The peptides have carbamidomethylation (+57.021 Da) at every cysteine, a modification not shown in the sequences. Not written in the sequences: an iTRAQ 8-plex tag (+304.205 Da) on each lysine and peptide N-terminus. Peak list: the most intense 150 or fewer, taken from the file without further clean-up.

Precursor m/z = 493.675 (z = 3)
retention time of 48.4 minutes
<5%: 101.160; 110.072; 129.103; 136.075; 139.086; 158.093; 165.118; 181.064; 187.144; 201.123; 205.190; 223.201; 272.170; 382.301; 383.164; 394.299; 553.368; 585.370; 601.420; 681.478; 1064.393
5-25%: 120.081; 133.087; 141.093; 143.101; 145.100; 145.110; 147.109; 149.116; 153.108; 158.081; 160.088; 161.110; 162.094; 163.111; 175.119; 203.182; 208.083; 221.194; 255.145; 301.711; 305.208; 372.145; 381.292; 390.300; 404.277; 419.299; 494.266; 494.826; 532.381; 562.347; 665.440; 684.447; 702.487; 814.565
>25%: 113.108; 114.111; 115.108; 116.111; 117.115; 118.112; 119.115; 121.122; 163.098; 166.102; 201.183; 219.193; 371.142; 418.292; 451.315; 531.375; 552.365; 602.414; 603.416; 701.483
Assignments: 451.315 y(1) +K, 552.365 y(2) +T, 665.440 y(3) +L, 418.292 b(1) +L, 531.375 b(2) +L, 602.414 b(3) +A, 701.483 b(4) +V, 814.565 b(5) +L, 390.300 a(1), 305.208 tag ion, 113.108 tag reporter, 114.111 tag reporter, 115.108 tag reporter, 116.111 tag reporter, 117.115 tag reporter, 118.112 tag reporter, 119.115 tag reporter, 121.122 tag reporter, 419.299 b(1) isotope, 532.381 b(2) isotope, 553.368 y(2) isotope, 603.416 b(3) isotope, 702.487 b(4) isotope
Interpretation: LLAVLLTK
Confidence: 0.99
Mods: only the fixed ones | Monoisotopic mass: 1478.0057 Da | Matched intensity: 61% | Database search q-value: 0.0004 | Stretches of unproven order: none

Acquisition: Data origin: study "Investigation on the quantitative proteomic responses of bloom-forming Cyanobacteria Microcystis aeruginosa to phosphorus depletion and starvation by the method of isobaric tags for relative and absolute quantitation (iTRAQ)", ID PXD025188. Source species: Microcystis aeruginosa. Sample details: strain: FACHB-905; material: cells; medium: BG-11 with varied phosphorus; time: 7 days; mixed conditions: phosphorus 5.4 mg/L (2 replicates), 0.054 mg/L (3 replicates), 0 mg/L (3 replicates); fraction: SCX fraction 5. The proteins underwent trypsin digestion. Spectra from Q Exactive HF, fragmentation method HCD.